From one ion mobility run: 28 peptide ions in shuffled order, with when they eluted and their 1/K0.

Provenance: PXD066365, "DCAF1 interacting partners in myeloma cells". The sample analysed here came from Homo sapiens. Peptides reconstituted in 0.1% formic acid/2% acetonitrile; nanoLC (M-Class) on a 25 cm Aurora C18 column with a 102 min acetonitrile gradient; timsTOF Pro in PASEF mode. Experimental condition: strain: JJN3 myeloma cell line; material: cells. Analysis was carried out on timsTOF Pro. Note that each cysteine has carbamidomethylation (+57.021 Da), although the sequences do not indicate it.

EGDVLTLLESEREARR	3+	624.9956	75.5	0.855
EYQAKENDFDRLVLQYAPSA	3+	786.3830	94.6	0.899
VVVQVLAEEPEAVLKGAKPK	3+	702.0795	82.7	0.900
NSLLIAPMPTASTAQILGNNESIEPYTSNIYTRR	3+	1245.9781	101.6	1.123
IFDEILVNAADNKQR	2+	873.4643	76.5	1.146
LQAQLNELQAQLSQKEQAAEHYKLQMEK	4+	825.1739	88.8	0.992
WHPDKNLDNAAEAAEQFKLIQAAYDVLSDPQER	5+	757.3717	110.4	0.981
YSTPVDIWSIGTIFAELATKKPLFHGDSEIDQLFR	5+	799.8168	117.4	0.996
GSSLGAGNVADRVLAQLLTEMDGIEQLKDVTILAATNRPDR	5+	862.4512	118.2	1.039
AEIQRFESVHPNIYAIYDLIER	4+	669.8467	101.6	0.886
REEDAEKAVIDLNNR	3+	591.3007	49.5	0.877
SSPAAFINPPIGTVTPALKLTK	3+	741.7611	94.4	0.878
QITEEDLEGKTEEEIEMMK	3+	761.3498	89.4	0.990
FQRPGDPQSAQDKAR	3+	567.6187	32.5	0.785
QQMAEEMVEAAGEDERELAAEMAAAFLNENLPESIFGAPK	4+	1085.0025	118.8	1.247
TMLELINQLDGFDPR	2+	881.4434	109.0	1.093
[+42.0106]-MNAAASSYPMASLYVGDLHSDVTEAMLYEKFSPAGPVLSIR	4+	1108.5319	114.1	1.188
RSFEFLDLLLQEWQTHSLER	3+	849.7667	112.5	1.041
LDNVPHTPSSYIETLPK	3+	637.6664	75.0	0.842
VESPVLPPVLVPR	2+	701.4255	91.8	0.928
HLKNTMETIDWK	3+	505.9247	50.7	0.810
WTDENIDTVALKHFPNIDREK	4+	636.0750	80.5	0.862
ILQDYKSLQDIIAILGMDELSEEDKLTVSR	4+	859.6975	114.2	1.049
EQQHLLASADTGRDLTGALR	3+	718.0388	65.9	0.962
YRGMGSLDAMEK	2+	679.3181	63.7	0.911
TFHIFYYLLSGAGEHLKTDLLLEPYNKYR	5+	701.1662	107.9	0.943
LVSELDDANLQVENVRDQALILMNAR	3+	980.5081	105.3	1.046
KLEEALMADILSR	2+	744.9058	90.4	1.011